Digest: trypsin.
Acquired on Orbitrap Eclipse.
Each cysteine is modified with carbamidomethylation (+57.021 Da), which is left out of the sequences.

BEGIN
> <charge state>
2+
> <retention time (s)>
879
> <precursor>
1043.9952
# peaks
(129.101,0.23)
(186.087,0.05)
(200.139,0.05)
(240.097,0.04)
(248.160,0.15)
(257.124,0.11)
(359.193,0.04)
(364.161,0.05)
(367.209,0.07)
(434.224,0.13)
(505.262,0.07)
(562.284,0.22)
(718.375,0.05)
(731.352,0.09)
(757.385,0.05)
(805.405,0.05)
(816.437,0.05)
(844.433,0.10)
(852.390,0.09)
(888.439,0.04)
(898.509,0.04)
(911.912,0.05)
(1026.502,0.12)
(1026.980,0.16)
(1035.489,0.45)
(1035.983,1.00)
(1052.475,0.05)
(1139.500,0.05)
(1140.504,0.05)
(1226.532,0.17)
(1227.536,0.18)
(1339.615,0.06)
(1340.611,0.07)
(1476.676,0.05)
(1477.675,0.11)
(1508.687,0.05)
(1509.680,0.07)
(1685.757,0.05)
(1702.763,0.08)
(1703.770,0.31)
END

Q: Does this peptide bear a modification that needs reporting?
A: No, none to report.

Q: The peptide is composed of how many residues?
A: Peptide length = 21 residues.

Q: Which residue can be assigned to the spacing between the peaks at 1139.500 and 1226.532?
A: That is a gap of 87.032, so it matches serine (S) (residue mass 87.032).

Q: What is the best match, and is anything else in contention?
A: QGAKPEHISSSCSGVGAGETK - very high, 99%

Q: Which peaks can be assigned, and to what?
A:
- y1-H2O, 129.101
- b2, 186.087
- int AK, 200.139
- b3-NH3, 240.097
- y2, 248.160
- b3, 257.124
- y3-H2O, 359.193
- int PEH, 364.161
- b4-H2O, 367.209
- y4, 434.224
- y5, 505.262
- y6, 562.284
- y8, 718.375
- b7-NH3, 731.352
- y9, 805.405
- b8-NH3, 844.433
- b19-NH3²⁺, 911.912
- prec-NH3²⁺, 1035.489
- prec-NH3²⁺ isotope, 1035.983
- y11, 1052.475
- y12, 1139.500
- y12 isotope, 1140.504
- y13, 1226.532
- y13 isotope, 1227.536
- y14, 1339.615
- y14 isotope, 1340.611
- y15, 1476.676
- b15-NH3, 1508.687
- b15-NH3 isotope, 1509.680
- y17-NH3, 1685.757
- y17, 1702.763

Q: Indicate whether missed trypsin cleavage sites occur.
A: The peptide contains none.

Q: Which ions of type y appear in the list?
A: y2, y4, y5, y6, y8, y9, y11, y12, y13, y14, y15 and y17.

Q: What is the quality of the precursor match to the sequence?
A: The m/z should be 1043.9947 in theory, so the error is +0.4 ppm.

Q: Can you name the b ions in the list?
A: b2 and b3.